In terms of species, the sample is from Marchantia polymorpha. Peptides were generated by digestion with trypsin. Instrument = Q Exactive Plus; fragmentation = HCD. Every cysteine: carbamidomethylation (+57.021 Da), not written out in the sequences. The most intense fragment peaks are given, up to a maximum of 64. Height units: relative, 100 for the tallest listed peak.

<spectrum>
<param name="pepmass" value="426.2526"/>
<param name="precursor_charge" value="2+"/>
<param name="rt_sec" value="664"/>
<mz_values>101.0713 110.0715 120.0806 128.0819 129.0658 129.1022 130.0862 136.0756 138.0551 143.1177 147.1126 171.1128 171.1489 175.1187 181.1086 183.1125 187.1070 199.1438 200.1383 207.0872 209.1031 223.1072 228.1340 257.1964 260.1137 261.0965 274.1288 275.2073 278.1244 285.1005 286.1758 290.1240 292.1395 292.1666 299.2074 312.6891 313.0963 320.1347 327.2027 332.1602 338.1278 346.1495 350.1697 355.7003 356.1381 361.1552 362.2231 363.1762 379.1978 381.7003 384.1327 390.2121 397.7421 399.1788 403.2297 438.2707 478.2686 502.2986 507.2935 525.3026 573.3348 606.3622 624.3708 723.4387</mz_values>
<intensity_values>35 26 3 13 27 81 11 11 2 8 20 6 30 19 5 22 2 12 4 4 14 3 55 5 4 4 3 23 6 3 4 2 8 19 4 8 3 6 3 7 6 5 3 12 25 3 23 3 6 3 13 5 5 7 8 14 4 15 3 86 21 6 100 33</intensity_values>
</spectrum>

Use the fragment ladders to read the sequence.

Precursor m/z 426.2526, charge 2+, neutral mass 850.491 Da.

The y series goes from the C-terminus, and its starting value is water plus a proton (19.018):
y1 147.1126: +128.0948 = K
y2 275.2073: +128.0947 = K
y3 438.2707: +163.0634 = Y
y4 525.3026: +87.0319 = S
y5 624.3708: +99.0682 = V
y6 723.4387: +99.0679 = V
Taking the last y ion from MH+ leaves 128.06 = a gap that could be Q, or A + G

From the N-terminus, the b series, with one proton (1.007) as its origin:
b(n) 129.0658: +128.0585 = a gap that could be Q, or A + G
b(n) 228.1340: +99.0682 = V
b(n) 327.2027: +99.0687 = V

Together the steps give [gap 128.0585]VVSYKK, with each open stretch written as its mass.

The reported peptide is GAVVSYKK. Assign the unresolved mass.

GA accounts for the 128.0585 gap (calc. 128.059).
Calculated mass 850.491 Da; observed 850.491 Da.

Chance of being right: 99%
Ions assigned:
- y1, 147.1126
- y2, 275.2073
- y3, 438.2707
- y4, 525.3026
- y5, 624.3708
- y5^2, 312.6891
- y6, 723.4387
- y6^2, 362.2231
- y7^2, 397.7421
- b2, 129.0658
- b3, 228.1340
- b4, 327.2027
- y1-H2O, 129.1022
- y1-NH3, 130.0862
- y2-H2O, 257.1964
- y4-H2O, 507.2935
- y5-H2O, 606.3622
- a2, 101.0713
- a3, 200.1383
- a4, 299.2074
- int. AV-CO, 143.1177
- int. AV, 171.1128
- int. VV-CO, 171.1489
- int. VS, 187.1070
- int. VV, 199.1438
- int. VVS, 286.1758
- int. YK, 292.1666
- int. VSY-H2O, 332.1602
- int. VSY, 350.1697
- int. SYK, 379.1978
- int. VSYK, 478.2686
- imm Y, 136.0756